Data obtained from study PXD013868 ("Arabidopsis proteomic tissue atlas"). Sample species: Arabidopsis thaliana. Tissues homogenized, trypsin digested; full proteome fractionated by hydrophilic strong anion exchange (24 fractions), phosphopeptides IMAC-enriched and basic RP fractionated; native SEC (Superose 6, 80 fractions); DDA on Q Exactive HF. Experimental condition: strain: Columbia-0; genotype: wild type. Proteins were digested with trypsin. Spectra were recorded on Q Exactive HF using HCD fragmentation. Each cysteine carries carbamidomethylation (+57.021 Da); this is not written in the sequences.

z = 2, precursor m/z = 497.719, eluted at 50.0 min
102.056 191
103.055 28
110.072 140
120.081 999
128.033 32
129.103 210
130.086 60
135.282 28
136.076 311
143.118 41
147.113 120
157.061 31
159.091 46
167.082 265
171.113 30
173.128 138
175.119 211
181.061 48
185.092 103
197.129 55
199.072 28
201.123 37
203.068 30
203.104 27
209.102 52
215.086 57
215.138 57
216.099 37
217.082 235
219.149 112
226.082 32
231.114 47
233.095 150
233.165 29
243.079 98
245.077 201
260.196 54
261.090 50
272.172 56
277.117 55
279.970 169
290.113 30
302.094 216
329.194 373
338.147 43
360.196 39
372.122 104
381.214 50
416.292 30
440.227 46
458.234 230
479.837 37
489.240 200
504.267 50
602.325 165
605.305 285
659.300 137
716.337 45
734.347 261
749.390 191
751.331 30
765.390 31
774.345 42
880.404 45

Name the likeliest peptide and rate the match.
{"EMEFEGPR": "99%"}

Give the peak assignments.
120.081 → Imm-F
329.194 → y3
605.305 → y5
734.347 → y6
458.234 → y4
175.119 → y1
102.056 → a1
233.095 → a2
372.122 → b3-H2O
243.079 → b2-H2O
272.172 → y2
277.117 → internal EF
261.090 → b2
440.227 → y4-H2O
716.337 → y6-H2O
Probably co-isolated: DEFLENAR [z=2] - b2 245.077, y3 360.196, y4 489.240, y5 602.325, y6 749.390